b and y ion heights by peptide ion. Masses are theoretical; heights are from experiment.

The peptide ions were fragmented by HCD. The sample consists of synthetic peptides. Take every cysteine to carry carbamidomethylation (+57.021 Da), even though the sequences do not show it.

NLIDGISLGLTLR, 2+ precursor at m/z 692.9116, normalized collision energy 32
175.119	500 y1
228.134	4900 b2
288.203	200 y2
341.218	2400 b3
389.251	500 y3
456.245	200 b4
502.335	300 y4
513.267	500 b5
559.356	2200 y5
626.351	100 b6
672.440	1200 y6
759.472	5498 y7
872.556	900 y8
929.578	4500 y9
1044.605	10000 y10
1157.689	5498 y11

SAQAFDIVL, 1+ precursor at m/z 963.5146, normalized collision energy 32
159.076	2100 b2
231.170	400 y2
287.135	10000 b3
358.172	9399 b4
505.241	2500 b5
620.267	4399 b6
733.352	1500 b7
832.420	200 b8

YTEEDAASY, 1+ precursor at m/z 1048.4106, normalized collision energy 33
182.081	1842 y1
265.118	10000 b2
269.113	4736 y2
394.161	5132 b3
523.203	5132 b4
638.230	6313 b5
709.268	3289 b6
780.305	1578 b7
867.337	1184 b8

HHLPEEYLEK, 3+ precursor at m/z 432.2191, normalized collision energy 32
138.066	200 b2^2
147.113	2500 y1
194.608	300 b3^2
243.135	1700 b4^2
275.125	10000 b2
276.155	2600 y2
276.655	200 y4^2
307.656	1400 b5^2
372.177	900 b6^2
388.209	8999 b3
389.239	1899 y3
453.709	200 b7^2
454.224	1899 y7^2
552.303	2200 y4
614.305	1100 b5
681.345	1700 y5
743.347	1000 b6
810.388	1200 y6
906.410	400 b7
907.441	600 y7

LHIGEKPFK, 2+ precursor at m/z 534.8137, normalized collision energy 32
147.113	1200 y1
251.150	10000 b2
294.181	500 y2
364.234	2000 b3
391.234	3101 y3
421.256	100 b4
478.272	4500 y8^2
519.329	900 y4
550.298	300 b5
648.372	200 y5
678.393	200 b6
705.393	3301 y6
818.477	4900 y7
922.515	100 b8
955.536	200 y8

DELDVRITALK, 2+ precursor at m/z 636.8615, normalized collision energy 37
147.113	10000 y1
245.077	8301 b2
260.197	3501 y2
331.234	1000 y3
358.161	800 b3
364.682	400 b6^2
400.771	3201 y7^2
432.282	800 y4
471.748	300 b8^2
473.188	1000 b4
507.267	100 b9^2
514.827	1000 y9^2
545.366	400 y5
572.256	300 b5
579.348	700 y10^2
701.467	1200 y6
728.357	1899 b6
800.535	4500 y7
841.441	800 b7
915.562	4299 y8
942.489	2200 b8
1013.526	7300 b9
1028.646	2100 y9
1126.610	2400 b10

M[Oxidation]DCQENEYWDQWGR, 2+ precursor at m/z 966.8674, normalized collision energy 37
175.119	2800 y1
232.140	5098 y2
263.070	3501 b2
418.220	4299 y3
423.100	4099 b3
546.278	10000 y4
551.159	800 b4
627.270	100 y9^2
661.305	4800 y5
680.201	700 b5
847.385	5498 y6
923.287	100 b7
1010.448	4800 y7
1139.490	2100 y8
1253.533	3101 y9
1382.576	2100 y10
1510.635	700 y11
1670.665	300 y12

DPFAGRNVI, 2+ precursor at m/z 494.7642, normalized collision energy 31
132.102	800 y1
213.087	2800 b2
360.155	1801 b3
379.683	400 b7^2
429.217	200 b8^2
431.193	600 b4
437.251	1200 y8^2
501.314	200 y4
558.336	5801 y5
629.373	10000 y6
644.315	200 b6
758.358	1000 b7
776.441	7402 y7
857.426	400 b8
873.494	200 y8

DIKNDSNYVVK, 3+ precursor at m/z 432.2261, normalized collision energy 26
147.113	7300 y1
173.128	600 y3^2
229.118	2700 b2
236.132	200 b4^2
246.181	8701 y2
254.660	1100 y4^2
293.645	1000 b5^2
311.682	200 y5^2
337.161	500 b6^2
345.250	5601 y3
357.213	400 b3
394.183	200 b7^2
471.256	1100 b4
475.714	400 b8^2
508.313	6299 y4
533.780	10000 y9^2
586.283	3799 b5
590.322	400 y10^2
622.356	5098 y5
673.315	1600 b6
709.388	900 y6
787.358	2500 b7
824.415	600 y7
938.458	1300 y8
950.421	600 b8
1049.490	200 b9

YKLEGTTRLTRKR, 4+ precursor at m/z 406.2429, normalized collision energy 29
175.119	400 y1
292.166	400 b2
363.560	1000 y9^3
406.574	1400 y10^3
444.269	10000 y11^3
486.967	2100 y12^3
544.836	600 y9^2
609.357	600 y10^2
665.899	300 y11^2

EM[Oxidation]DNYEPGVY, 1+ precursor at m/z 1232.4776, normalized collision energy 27
182.081	200 y1
277.085	800 b2
281.150	600 y2
338.171	300 y3
392.112	500 b3
435.224	10000 y4
506.155	1100 b4
564.266	1000 y5
669.218	3799 b5
798.261	3999 b6
952.335	400 b8
1051.404	1801 b9

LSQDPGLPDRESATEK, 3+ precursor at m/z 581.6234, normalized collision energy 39
147.113	4399 y1
201.123	2100 b2
276.155	1500 y2
329.182	200 b3
377.203	1400 y3
410.712	400 y7^2
444.209	500 b4
448.240	600 y4
516.751	2800 y9^2
535.272	600 y5
573.293	800 y10^2
598.283	300 b6
601.804	1500 y11^2
650.331	10000 y12^2
664.315	300 y6
707.844	200 y13^2
734.357	100 b14^2
815.389	400 y15^2
820.416	1899 y7
923.447	1000 b9
935.443	400 y8
1032.496	7202 y9
1145.580	400 y10
1202.601	1100 y11
1299.654	2100 y12
1414.681	200 y13

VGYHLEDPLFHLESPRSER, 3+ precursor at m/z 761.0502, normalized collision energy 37
157.097	200 b2
175.119	2100 y1
304.162	200 y2
366.193	500 y6^2
391.194	300 y3
457.219	1100 b4
555.786	1000 y9^2
570.303	400 b5
629.320	1200 y10^2
644.347	400 y5
685.862	200 y11^2
699.346	200 b6
731.379	600 y6
734.389	10000 y12^2
791.902	400 y13^2
814.373	400 b7
856.424	1300 y14^2
860.422	400 y7
912.966	1600 y15^2
973.506	400 y8
981.495	200 y16^2
1024.510	200 b9
1110.565	400 y9
1257.633	200 y10

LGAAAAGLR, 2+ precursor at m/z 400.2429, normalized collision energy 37
171.113	10000 b2
175.119	4500 y1
242.150	3501 b3
288.203	400 y2
313.187	800 b4
345.224	2000 y3
384.224	400 b5
416.262	4299 y4
487.299	6499 y5
512.283	100 b7
558.336	4900 y6
629.373	3201 y7
686.394	9702 y8